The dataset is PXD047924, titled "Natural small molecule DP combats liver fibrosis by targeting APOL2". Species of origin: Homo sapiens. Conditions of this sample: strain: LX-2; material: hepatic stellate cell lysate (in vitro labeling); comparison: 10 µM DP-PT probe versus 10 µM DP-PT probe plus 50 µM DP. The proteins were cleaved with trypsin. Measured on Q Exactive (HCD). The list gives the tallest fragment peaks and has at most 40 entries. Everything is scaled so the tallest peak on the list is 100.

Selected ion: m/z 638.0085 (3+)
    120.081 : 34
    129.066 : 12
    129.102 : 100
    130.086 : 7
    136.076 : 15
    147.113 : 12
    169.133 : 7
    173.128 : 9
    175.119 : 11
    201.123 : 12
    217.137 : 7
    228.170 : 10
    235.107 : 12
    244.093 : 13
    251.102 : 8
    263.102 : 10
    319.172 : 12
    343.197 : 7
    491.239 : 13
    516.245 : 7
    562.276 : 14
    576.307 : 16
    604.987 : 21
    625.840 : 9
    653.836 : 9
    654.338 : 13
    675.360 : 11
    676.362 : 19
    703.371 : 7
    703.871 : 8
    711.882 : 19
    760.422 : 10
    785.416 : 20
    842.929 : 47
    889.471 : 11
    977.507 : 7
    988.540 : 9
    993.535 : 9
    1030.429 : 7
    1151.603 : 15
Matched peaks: y1 +R 175.119 | y3 +SG 319.172 | y5 +K(me)D 576.307 | y8 +EAI 889.471 | y9 +V 988.540 | y10 +Y 1151.603 | y11 2+ +V 625.840 | y12 2+ +T 676.362 | y13 2+ +A 711.882 | y14 2+ +F 785.416 | y15 2+ +D 842.929 | y16 3+ +K 604.987 | b2 +VK 228.170 | b3 +D 343.197 | y13-NH3 2+ 703.371 | internal TV-CO 173.128 | internal TV 201.123 | internal DF-CO 235.107 | internal DF 263.102 | imm. F 120.081 | imm. Y 136.076 | y13-NH3 2+ isotope 703.871
Peptide call: VKDFATVYVEAIK(me)DSGR
Probability: 55%
Also possible: VKDFATVYVEAIKD(me)SGR, probability 30%; anything else, probability 15%
The doubt is over which residue is modified.
Protein: Apolipoprotein A-I (APOA1, P15497) | Measured neutral mass: 1911.004 Da